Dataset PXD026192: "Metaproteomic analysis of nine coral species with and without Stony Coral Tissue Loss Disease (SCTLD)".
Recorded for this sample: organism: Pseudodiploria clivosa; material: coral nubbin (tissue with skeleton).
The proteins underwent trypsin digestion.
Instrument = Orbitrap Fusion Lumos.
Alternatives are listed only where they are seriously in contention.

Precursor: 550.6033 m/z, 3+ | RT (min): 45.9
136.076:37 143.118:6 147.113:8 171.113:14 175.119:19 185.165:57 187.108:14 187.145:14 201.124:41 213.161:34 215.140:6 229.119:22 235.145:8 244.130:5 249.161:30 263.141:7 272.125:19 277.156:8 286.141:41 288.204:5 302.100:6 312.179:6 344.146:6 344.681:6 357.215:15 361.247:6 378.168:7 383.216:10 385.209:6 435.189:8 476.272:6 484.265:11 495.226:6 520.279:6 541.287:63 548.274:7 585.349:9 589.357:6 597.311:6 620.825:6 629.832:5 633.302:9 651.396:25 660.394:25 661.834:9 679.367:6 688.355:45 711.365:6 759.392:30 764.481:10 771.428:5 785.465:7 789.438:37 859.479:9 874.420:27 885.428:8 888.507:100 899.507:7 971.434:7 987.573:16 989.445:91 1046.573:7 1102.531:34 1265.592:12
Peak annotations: Y immonium (136.076); a2+ (143.118); b2+ (171.113); y1+ (175.119); b3+ (286.141); N[Deamidated]DA internal (302.100); y2+ (312.179); y6++ (344.681); YVN[Deamidated] internal (378.168); y3+ (383.216); y4+ (484.265); y9++ (495.226); y5+ (541.287); y6+ (688.355); y7+ (759.392); y8+ (874.420); y9-H2O+ (971.434); y9+ (989.445)
Sequences that fit:
1. LGDLYVN[Deamidated]DAFGTAHR | 99%
Elemental formula: C73H108N20O24
Mass error: +2.1 ppm
Intensity explained: 38%
Cleavages seen: 11 of 14
Observed mass: 1648.788 Da
Residues the ladder does not order: L1-G2, L4-V6